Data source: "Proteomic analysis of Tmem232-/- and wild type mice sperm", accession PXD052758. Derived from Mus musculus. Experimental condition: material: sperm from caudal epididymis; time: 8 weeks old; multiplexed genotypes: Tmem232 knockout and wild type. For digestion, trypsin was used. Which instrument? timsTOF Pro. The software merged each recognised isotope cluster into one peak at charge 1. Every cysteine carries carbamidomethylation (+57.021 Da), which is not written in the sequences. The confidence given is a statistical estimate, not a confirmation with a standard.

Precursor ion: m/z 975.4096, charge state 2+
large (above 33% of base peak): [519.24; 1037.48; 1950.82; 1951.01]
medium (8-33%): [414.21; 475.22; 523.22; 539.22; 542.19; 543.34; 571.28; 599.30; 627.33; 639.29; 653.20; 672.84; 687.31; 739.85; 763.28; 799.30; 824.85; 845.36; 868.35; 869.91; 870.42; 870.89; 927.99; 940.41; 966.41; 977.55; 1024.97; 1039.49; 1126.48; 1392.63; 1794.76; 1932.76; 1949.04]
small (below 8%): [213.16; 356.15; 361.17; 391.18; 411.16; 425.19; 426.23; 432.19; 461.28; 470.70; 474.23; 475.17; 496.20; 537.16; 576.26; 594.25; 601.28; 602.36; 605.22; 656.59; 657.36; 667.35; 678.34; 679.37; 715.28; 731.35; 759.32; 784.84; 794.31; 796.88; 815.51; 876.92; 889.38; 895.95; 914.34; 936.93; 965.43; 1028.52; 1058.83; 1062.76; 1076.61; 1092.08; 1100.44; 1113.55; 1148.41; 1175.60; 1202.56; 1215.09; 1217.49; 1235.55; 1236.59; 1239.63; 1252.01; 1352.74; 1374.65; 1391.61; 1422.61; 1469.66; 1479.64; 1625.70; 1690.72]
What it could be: {"MLYDM[Oxidation]ENPPADDYFGR": 0.70, "M[Oxidation]LYDMENPPADDYFGR": 0.20}
Source protein: Lipoma-preferred partner homolog (Lpp, Q8BFW7) | Species: Mus musculus | Precursor neutral mass: 1948.805 Da
Annotation, assuming the first:
  470.70 y8^2
  496.20 internal PPADD
  519.24 y9^2
  523.22 b4
  539.22 internal LYDM[Oxidation]
  576.26 y10^2
  639.29 y5-18
  799.30 b6
  940.41 y8
  966.41 p-18^2
  1037.48 y9